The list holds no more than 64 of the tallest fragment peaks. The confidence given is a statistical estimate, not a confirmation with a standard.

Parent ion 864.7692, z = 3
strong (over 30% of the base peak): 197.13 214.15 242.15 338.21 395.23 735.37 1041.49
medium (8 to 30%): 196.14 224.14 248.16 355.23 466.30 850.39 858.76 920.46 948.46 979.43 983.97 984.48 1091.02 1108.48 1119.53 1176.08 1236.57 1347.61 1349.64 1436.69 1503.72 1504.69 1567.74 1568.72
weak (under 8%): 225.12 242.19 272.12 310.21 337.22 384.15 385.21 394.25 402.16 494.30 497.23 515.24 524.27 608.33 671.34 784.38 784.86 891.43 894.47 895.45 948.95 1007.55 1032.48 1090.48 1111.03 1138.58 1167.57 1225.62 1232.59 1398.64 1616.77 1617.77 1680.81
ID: QLLGVDANTLMSLKEEDPNEFTK (prob. 99%)
Mods: none
Calculated monoisotopic mass: 2591.2789 Da
Error: +2.7 ppm
Explained intensity: 82%
Backbone bonds with an ion: 19 of 22
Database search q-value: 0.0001
Fragment matches: 214.15 [a2]; 224.14 [b2-H2O]; 225.12 [b2-NH3]; 242.15 [b2]; 242.19 [int LK]; 248.16 [y2]; 272.12 [int GVD]; 337.22 [b3-H2O]; 338.21 [b3-NH3]; 355.23 [b3]; 385.21 [int LGVD]; 394.25 [b4-H2O]; 395.23 [y3]; 402.16 [int DANT]; 494.30 [b5-NH3]; 524.27 [y4]; 608.33 [b6-H2O]; 735.37 [y6]; 784.38 [y13++]; 850.39 [y7]; 858.76 [parent-H2O+++]; 891.43 [y15++]; 894.47 [b9-H2O]; 895.45 [b9-NH3]; 920.46 [b17-H2O++]; 948.46 [y16++]; 979.43 [y8]; 983.97 [y17++]; 984.48 [y17++ 13C]; 1007.55 [b10-H2O]; 1032.48 [y18-H2O++]; 1041.49 [y18++]; 1090.48 [y9-H2O]; 1091.02 [y19++]; 1108.48 [y9]; 1111.03 [y20-NH3++]; 1119.53 [y20++]; 1138.58 [b11-H2O]; 1167.57 [y21-NH3++]; 1176.08 [y21++]; 1225.62 [b12-H2O]; 1236.57 [y10]; 1349.64 [y11]; 1436.69 [y12]; 1567.74 [y13]; 1680.81 [y14]

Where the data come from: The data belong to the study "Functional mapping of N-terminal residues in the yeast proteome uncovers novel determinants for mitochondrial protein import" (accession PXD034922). Sample origin: Saccharomyces cerevisiae. Sample conditions: strain: BY4741; material: cells; genotype: NAT3-protein A tagged; treatment: bait Nat3p (NatB); extract: IgG affinity purification of translating ribosomes (sel-TRAP). Digestion: trypsin. Precursors were fragmented using HCD; instrument: Q Exactive.